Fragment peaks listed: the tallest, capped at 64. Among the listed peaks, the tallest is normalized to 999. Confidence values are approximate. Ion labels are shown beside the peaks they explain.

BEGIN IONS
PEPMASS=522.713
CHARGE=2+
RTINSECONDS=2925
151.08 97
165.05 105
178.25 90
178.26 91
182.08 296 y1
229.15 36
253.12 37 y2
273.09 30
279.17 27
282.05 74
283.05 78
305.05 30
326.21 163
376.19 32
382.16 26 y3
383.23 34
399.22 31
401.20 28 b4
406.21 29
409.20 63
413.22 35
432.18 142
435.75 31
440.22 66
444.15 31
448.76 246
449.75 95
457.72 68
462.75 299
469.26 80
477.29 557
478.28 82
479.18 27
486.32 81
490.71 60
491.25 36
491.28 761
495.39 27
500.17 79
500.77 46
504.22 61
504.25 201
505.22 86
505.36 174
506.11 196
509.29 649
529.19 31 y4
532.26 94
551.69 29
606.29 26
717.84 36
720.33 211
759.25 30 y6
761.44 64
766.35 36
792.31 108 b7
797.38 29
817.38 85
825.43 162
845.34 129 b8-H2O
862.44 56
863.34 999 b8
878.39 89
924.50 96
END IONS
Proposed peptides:
1. TAIDDM[Oxidation]EAY (99%)
Chemical formula: C43H65N9O19S | Explained intensity: 21% | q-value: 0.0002 | Protein: Deoxynucleoside triphosphate triphosphohydrolase SAMHD1 (SAMHD1, Q9Y3Z3) | Neutral mass: 1043.411 Da | Order not shown by the fragments: T1-I3

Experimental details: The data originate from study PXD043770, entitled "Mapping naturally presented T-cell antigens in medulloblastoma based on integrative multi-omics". The sample under study is from Homo sapiens. Immunopeptidomics atlas of medulloblastoma: HLA class I and class II peptides were immunoprecipitated from tumors of patients and sequenced by LC-MS/MS to find tumor-associated antigens, compared against a benign immunopeptidome database and integrated with transcriptomic and epigenetic data. Each tumor gives HLA class I and, for some, class II eluates, often with repeated injections. Sample conditions: material: brain tumor tissue; clinical group: medulloblastoma; extract: HLA class I immunoprecipitation (W6/32). The peptides went into the measurement without being digested by a protease. The peptide ions were fragmented by CID; the mass spectrometer was Orbitrap Fusion Lumos.